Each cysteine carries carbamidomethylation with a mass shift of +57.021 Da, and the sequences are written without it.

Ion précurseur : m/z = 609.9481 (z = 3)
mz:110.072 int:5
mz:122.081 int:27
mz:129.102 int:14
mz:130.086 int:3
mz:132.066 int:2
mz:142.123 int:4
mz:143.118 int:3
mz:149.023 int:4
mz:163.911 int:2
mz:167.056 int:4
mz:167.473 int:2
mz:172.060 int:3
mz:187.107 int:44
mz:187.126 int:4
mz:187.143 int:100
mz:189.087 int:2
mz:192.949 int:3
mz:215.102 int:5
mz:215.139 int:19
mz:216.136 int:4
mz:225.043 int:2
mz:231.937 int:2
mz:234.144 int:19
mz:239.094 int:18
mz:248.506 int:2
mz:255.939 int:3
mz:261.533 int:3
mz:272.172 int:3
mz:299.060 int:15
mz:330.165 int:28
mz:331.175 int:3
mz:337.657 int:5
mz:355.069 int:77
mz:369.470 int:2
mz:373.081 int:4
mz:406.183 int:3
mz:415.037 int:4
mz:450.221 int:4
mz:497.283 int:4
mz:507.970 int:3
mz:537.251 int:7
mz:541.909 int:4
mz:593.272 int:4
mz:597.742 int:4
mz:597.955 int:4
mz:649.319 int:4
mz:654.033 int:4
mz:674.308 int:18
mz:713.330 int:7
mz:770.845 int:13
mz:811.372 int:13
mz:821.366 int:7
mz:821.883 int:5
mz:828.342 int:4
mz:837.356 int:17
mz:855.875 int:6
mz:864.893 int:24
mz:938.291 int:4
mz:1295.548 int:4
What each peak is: y2 (234.14), y4 (450.22), y5 (537.25), y6 (674.31), y6^2 (337.66), y7 (811.37), y7^2 (406.18), y12^2 (713.33), y13^2 (770.85), y14^2 (821.37), y15^2 (864.89), b2 (187.11), y1-H2O (129.10), y1-NH3 (130.09), y2-H2O (216.14), y15-H2O^2 (855.88), imm. H (110.07)
Assignment: VSTDEEDKIHHSSESK (confident)
Mods: none | Elemental formula: C74H118N22O32 | Error: -3.2 ppm | Matched intensity: 32% | Bonds covered: 9 of 15 | Source protein: Intron Large complex component GCFC2 (GCFC2, P16383) | Residues: 95-110 | Taxon: Homo sapiens | Neutral mass: 1826.822 Da | Order taken from the database: E5-I9, S13-E14, S15-K16

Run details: The origin of the sample is Homo sapiens. Fragmented using HCD.